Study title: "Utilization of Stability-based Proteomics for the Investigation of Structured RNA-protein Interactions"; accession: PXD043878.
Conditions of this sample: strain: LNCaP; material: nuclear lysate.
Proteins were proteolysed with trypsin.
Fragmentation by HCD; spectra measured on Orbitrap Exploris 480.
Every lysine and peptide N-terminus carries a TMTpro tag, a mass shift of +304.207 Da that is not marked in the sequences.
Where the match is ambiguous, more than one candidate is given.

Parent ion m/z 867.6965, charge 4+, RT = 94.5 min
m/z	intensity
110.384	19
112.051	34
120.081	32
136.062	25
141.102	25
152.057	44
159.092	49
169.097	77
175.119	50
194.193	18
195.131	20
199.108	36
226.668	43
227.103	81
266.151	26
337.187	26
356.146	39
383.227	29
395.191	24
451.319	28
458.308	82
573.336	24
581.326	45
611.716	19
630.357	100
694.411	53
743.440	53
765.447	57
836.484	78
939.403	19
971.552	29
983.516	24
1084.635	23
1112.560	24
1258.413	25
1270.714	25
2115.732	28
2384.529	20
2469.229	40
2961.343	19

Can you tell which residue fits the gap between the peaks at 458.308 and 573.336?
Observed difference: 115.028. Matching residue: asparagine (N) with deamidation. Residue mass: 115.027.

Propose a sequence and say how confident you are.
EFLAAM(+15.99)EPEPAPAPAPEEWLDILGN(+0.98)GLLR [99%]

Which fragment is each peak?
175.119 (y1 +R) | 458.308 (y4 +GLL) | 573.336 (y5 +N(+0.98)) | 630.357 (y6 +G) | 743.440 (y7 +L) | 971.552 (y9 +DI) | 1084.635 (y10 +L) | 1270.714 (y11 +W) | 581.326 (b2 +EF) | 694.411 (b3 +L) | 765.447 (b4 +A) | 836.484 (b5 +A) | 983.516 (b6 +M(+15.99)) | 1112.560 (b7 +E) | 141.102 (internal-PA-28) | 169.097 (internal-PA) | 199.108 (internal-EP-28) | 227.103 (internal-EP) | 266.151 (internal-PAP) | 337.187 (internal-PAPA) | 356.146 (internal-EPE) | 395.191 (internal-PEPA) | 120.081 (imm F) | 159.092 (imm W)

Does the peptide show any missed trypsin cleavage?
There are none.

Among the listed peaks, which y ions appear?
y1, y4, y5, y6, y7, y9, y10 and y11.

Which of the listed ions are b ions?
b2, b3, b4, b5, b6 and b7.